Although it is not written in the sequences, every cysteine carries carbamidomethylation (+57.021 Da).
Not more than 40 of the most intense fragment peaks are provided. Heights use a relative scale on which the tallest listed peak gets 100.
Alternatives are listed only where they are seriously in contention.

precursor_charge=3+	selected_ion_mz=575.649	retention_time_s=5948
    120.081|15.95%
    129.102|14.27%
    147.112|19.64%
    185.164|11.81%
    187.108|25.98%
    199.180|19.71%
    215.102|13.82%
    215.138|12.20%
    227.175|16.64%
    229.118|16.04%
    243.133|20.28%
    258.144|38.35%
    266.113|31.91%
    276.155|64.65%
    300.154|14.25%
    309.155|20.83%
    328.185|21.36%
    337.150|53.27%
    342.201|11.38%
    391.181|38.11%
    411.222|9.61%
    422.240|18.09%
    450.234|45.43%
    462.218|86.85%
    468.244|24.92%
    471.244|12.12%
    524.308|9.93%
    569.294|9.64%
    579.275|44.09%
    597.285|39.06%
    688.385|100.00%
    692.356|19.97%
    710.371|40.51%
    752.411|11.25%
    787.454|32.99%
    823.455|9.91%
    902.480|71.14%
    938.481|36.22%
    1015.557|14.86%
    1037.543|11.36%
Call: EGPALELLDVILADEK 99%
Modified residues: none
Chemical formula: C77H129N17O27
Calculated monoisotopic mass: 1723.9244 Da
Cleavages seen: 10 of 15
Protein: Caffeoyl-CoA O-methyltransferase (AXG93_3114s1110, A0A176W836)
Protein positions: 179-194
Species: Marchantia polymorpha
Observed mass: 1723.925 Da
Interpreted peaks:
y1	147.112
y2	276.155
y3	391.181
y4	462.218
y6	688.385
y7	787.454
y8	902.480
y9	1015.557
b5	468.244
b6	597.285
b7	710.371
b8	823.455
b9	938.481
b10	1037.543
y1-18	129.102
y2-18	258.144
b3-18	266.113
b4-18	337.150
b5-18	450.234
b6-18	579.275
b7-18	692.356
a6	569.294
DV-28 internal	187.108
LL-28 internal	199.180
DV internal	215.102
LE-28 internal	215.138
LL internal	227.175
LD internal	229.118
LE internal	243.133
LAD internal	300.154
LDV internal	328.185
LLD internal	342.201
PALE internal	411.222
ELLD internal	471.244
PALEL internal	524.308

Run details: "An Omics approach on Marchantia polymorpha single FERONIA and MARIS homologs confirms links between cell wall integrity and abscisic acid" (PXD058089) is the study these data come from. Origin (species): Marchantia polymorpha. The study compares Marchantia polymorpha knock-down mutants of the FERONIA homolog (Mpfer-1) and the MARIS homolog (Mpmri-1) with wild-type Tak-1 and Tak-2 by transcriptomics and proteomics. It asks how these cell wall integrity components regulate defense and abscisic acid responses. Sample conditions: run type: fraction series; material: thallus with rhizoids; pooled conditions: Tak-1, Tak-2, Mpfer-1, Mpmri-1; extract: strong cation exchange fractionation; fraction: SCX fraction 8. The protein sample was treated with trypsin for digestion. Instrument: Q Exactive Plus (fragmentation by HCD).